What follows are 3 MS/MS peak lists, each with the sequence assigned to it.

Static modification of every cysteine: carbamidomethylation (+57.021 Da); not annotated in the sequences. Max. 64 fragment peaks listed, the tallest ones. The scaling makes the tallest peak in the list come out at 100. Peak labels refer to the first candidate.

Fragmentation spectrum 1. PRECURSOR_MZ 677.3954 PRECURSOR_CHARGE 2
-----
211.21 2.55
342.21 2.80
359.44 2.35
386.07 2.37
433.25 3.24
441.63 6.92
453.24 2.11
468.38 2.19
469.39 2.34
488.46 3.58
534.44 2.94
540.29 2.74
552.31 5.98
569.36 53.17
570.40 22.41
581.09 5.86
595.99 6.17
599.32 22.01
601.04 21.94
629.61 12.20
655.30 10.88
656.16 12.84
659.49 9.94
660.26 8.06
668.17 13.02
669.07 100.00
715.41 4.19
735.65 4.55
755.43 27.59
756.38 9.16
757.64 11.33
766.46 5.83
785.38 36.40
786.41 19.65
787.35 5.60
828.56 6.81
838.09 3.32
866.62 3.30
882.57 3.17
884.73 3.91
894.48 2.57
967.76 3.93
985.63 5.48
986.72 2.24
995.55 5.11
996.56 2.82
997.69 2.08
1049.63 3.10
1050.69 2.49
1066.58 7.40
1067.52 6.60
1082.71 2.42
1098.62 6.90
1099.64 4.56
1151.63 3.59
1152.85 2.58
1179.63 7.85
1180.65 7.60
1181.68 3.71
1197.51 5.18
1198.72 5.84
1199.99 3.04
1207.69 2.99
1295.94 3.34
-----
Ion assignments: 569.36 y5; 755.43 y7 +GE; 985.63 y9 +TE; 1098.62 y10 +L; 599.32 b5; 656.16 b6 +G; 785.38 b7 +E; 882.57 b8 +P; 995.55 b9 +L; 1066.58 b10 +A; 342.21 y3-NH3; 552.31 y5-NH3; 453.24 b4-NH3; 1049.63 b10-NH3; 1151.63 a11; 668.17 p-H2O²⁺; 570.40 y5 iso1; 756.38 y7 iso1; 786.41 b7 iso1; 986.72 y9 iso1; 996.56 b9 iso1; 1050.69 b10-NH3 iso1; 1099.64 y10 iso1
Candidate sequences:
- RVLTEGEPLALR (99%)
Mods: none | Molecular formula: C59H104N18O18 | Precursor error: -1.0 ppm | Matched intensity: 47% | Protein's organism: Mus musculus | Order taken from the database: R1-V2, T4-E5, L11-R12

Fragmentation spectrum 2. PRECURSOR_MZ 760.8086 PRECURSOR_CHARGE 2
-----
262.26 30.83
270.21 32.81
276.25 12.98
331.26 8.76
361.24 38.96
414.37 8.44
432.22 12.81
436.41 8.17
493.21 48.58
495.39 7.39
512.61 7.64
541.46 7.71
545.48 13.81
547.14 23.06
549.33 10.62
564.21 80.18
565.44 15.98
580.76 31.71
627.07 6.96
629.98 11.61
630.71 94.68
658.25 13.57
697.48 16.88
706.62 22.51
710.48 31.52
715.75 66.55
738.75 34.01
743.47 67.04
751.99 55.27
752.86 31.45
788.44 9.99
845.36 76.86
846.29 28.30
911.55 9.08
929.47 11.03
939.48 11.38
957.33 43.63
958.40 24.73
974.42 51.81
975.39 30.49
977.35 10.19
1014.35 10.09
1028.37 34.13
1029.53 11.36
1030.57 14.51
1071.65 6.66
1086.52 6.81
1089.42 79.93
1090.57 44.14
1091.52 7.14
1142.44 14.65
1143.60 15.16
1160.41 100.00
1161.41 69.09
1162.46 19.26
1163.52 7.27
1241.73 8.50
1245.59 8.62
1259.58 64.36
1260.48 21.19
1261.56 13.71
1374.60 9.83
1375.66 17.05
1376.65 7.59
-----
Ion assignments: 276.25 y2 +EK; 564.21 y4 +QC; 495.39 y7²⁺ +HCK; 957.33 b8; 1245.59 b10 +QC; 1374.60 b11 +E; 547.14 y4-NH3; 751.99 p-H2O²⁺; 958.40 b8 iso1
Candidate sequences:
- DDEATHCKQCEK (98%)
Mods: only the fixed ones | Molecular formula: C58H93N19O25S2 | Precursor error: -0.3 ppm | Matched intensity: 15% | Protein's organism: Mus musculus | Order taken from the database: D1-T5, H6-K8, Q9-C10

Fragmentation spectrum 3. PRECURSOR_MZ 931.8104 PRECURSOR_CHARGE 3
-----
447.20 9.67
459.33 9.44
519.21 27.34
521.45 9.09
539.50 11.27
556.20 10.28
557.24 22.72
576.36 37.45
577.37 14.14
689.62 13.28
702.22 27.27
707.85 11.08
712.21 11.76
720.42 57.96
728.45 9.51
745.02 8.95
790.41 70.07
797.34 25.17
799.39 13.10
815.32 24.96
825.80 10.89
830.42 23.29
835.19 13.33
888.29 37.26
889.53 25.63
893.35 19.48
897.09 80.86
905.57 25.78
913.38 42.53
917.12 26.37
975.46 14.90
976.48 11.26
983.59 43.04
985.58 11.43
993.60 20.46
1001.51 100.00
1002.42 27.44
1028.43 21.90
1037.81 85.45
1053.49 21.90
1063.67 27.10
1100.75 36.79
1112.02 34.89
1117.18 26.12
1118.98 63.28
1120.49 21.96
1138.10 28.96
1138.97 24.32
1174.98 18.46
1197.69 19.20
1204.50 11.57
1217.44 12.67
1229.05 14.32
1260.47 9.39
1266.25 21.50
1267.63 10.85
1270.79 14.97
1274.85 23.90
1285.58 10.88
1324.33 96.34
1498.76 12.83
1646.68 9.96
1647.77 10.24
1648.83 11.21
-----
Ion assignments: 519.21 y4; 576.36 y5 +G; 790.41 y7 +TL; 1063.67 y10 +SSV; 1120.49 y11 +G; 897.09 y18²⁺; 1037.81 y21²⁺ +PLA; 1118.98 y22²⁺ +Y; 557.24 b6; 720.42 b7 +Y; 1001.51 b10 +PLA; 1197.69 b12 +PV; 707.85 b14²⁺ +CG; 1053.49 b22²⁺; 1138.10 b24²⁺ +LG; 1274.85 b26²⁺ +CL; 1324.33 b27²⁺ +V; 983.59 b10-H2O; 993.60 b21-H2O²⁺; 1100.75 b23-H2O²⁺; 577.37 y5 iso1; 1002.42 b10 iso1
Candidate sequences:
- TTAPSVYPLAPVCGGTTGSSVTLGCLVK (90%)
Mods: only the fixed ones | Molecular formula: C121H201N31O40S2 | Precursor error: +0.2 ppm | Matched intensity: 56% | Order taken from the database: T1-V6, P8-A10, P11-V12, C13-G14, G15-T17, S19-V21, C25-L26

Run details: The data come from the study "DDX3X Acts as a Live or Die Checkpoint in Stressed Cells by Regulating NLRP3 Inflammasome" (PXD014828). The sample was obtained from Mus musculus. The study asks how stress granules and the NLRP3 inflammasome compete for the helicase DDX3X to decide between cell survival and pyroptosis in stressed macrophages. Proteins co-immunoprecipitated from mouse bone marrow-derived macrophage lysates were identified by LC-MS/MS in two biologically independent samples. Enzyme used for proteolysis: trypsin. Mass spectrometer: Q Exactive. Fragment masses are of low resolution, good to about 0.5 m/z.